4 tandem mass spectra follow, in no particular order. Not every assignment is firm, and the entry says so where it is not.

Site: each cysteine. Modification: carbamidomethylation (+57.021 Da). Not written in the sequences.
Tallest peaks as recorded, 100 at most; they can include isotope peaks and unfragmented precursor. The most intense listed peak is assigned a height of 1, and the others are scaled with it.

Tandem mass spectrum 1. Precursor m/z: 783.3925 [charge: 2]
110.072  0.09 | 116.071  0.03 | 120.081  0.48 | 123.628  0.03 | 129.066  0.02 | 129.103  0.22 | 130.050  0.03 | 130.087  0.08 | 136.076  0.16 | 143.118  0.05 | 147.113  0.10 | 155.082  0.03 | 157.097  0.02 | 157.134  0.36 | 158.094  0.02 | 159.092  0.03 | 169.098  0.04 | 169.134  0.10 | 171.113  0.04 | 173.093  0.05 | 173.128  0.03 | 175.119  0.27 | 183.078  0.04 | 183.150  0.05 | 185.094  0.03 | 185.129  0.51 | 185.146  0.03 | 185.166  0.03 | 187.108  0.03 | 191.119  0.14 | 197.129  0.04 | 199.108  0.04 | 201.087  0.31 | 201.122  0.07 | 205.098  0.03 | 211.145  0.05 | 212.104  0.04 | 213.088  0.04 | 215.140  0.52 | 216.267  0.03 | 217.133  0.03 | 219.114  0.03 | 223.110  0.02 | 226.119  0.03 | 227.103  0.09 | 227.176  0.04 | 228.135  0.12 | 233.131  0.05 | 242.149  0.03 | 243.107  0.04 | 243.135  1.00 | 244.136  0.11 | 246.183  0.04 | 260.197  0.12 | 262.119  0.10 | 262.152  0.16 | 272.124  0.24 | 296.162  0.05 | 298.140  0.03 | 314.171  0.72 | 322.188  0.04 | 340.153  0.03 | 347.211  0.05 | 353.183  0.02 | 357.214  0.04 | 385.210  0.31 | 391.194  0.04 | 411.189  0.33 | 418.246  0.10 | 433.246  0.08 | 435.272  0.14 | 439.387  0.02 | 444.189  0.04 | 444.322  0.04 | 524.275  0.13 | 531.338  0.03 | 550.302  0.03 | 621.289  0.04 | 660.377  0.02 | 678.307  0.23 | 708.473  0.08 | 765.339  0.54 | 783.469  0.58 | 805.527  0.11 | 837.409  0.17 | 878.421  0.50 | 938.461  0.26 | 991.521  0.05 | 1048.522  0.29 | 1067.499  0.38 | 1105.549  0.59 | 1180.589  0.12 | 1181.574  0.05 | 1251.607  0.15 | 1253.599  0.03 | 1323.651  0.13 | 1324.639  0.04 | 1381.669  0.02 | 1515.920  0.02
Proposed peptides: {"LEAFGGLLSGTEESR": "99%"}
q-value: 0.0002
Protein's organism: Sordaria macrospora
Observed mass: 1564.770 Da
Fragment matches:
120.081  immonium F
143.118  int GL-CO
158.094  y1-NH3
171.113  int GL
173.093  int EA-CO
173.128  int LS-CO
175.119  y1
183.078  int EA-H2O
191.119  int AF-CO
201.087  int EA
201.122  int LS
205.098  int FG
215.140  a2
219.114  int AF
227.176  int LL
228.135  int GGL
243.135  b2
244.136  b2+i
262.119  int FGG
262.152  y2
296.162  b3-H2O
314.171  b3
391.194  y3
621.289  y5
678.307  y6
765.339  y7
878.421  y8
1048.522  y10
1105.549  y11
1323.651  y13

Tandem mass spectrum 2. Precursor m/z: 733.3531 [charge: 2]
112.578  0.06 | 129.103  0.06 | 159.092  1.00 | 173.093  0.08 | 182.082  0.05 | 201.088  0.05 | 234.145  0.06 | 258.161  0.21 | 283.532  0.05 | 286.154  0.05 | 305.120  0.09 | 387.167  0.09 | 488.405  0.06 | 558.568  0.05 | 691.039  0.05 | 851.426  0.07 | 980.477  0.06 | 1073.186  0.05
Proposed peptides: {"AEWVEGCVTTVSK": "90%"}
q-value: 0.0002
Protein's organism: Sordaria macrospora
Observed mass: 1464.692 Da
Fragment matches:
129.103  y1-H2O
159.092  immonium W
173.093  a2
201.088  b2
234.145  y2
258.161  int WV-CO
286.154  int WV
387.167  b3
851.426  y8
980.477  y9

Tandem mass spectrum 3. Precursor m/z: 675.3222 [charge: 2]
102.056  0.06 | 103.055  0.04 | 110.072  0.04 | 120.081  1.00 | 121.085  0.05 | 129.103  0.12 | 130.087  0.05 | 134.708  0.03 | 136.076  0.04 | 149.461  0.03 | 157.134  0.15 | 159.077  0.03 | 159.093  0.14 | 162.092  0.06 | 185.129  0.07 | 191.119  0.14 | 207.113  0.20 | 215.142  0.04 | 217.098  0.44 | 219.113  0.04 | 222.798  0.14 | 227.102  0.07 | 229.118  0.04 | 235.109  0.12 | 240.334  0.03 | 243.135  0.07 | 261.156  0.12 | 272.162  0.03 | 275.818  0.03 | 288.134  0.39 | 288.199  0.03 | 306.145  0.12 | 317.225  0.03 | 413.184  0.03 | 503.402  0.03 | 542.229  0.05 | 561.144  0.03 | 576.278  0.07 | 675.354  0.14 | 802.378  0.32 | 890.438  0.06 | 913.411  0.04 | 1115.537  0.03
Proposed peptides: {"FSALEPEWENK": "99%"}
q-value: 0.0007
Protein's organism: Sordaria macrospora
Observed mass: 1348.630 Da
Fragment matches:
102.056  immonium E
120.081  immonium F
121.085  immonium F+i
129.103  y1-H2O
130.087  y1-NH3
157.134  int AL-CO
159.077  int SA
159.093  immonium W
185.129  int AL
207.113  a2
217.098  b2-H2O
227.102  int EP
235.109  b2
243.135  int LE
261.156  y2
272.162  int SAL
288.134  b3-H2O
306.145  b3
413.184  int PEW
542.229  int EPEW
576.278  y4
802.378  y6
913.411  y7-H2O
1115.537  y9

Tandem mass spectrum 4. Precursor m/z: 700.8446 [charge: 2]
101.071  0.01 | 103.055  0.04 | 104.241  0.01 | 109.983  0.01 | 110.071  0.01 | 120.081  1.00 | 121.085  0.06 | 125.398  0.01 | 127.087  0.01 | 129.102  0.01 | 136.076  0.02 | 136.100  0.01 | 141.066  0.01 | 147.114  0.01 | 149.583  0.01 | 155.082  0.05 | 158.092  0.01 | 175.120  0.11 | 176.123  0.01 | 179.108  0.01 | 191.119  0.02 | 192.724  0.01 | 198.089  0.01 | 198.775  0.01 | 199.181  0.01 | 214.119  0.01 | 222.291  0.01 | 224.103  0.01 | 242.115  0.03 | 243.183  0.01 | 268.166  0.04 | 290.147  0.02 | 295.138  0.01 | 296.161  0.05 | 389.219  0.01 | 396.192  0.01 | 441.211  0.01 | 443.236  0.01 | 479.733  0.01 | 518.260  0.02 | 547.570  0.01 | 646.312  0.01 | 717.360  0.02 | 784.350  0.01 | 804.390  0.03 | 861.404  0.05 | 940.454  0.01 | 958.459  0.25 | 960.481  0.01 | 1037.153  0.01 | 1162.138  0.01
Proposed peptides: {"KWQPEDLGDGQK": "60%"}
Observed mass: 1399.675 Da
Fragment matches:
101.071  immonium Q
129.102  y1-H2O
147.114  y1
443.236  b3
479.733  y9^2
784.350  b6
861.404  y8
940.454  y9-H2O
958.459  y9

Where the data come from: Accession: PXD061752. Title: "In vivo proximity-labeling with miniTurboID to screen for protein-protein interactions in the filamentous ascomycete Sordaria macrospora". Source species: Sordaria macrospora. Proximity labeling (BioID) with a smaller miniTurboID biotin ligase was tested in the filamentous fungus Sordaria macrospora, using the STRIPAK interactor SCI1 as bait. Strains expressing SCI1-TurboID, SCI1-miniTurboID (complementing a sci1 deletion) or free TurboID (control) were grown in three biological replicates, and biotinylated proteins were enriched and identified by label-free LC-MS. Proteins were cut into peptides with trypsin. Recorded on Q Exactive HF. Peaks come from MaxQuant's processed lists, in which most multiply charged fragments are given as 1+.